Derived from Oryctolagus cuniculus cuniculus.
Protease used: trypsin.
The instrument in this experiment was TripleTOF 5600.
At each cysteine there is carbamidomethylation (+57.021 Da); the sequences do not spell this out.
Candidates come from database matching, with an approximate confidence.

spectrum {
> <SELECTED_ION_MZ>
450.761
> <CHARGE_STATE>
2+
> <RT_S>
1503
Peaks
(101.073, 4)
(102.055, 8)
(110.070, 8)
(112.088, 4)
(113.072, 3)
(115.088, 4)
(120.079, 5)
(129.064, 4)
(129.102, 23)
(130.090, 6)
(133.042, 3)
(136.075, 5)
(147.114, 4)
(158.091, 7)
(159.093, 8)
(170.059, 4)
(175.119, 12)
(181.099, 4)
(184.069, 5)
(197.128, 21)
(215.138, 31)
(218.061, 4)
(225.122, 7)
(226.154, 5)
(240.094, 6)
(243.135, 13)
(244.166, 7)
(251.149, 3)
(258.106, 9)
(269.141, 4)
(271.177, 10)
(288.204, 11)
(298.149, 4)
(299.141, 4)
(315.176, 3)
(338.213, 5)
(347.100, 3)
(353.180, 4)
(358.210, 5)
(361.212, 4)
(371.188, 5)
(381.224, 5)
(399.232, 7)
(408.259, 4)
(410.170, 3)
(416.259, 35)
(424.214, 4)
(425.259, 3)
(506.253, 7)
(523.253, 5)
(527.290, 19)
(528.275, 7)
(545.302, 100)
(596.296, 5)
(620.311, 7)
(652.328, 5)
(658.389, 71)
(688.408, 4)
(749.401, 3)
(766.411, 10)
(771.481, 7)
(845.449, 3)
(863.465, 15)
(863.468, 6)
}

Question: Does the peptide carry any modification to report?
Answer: Nope.

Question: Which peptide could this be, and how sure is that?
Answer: ELIEQLR (confidence 0.95)

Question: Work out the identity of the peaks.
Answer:
- a1, 102.055
- immonium R-NH3, 112.088
- y1-NH3, 158.091
- y1, 175.119
- a2, 215.138
- b2-H2O, 225.122
- b2, 243.135
- y2-NH3, 271.177
- y2, 288.204
- b3-H2O, 338.213
- y3-NH3, 399.232
- y3, 416.259
- y4-H2O, 527.290
- y4-NH3, 528.275
- y4, 545.302
- b5-NH3, 596.296
- y5, 658.389
- y6, 771.481

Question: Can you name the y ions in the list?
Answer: y1, y2, y3, y4, y5 and y6.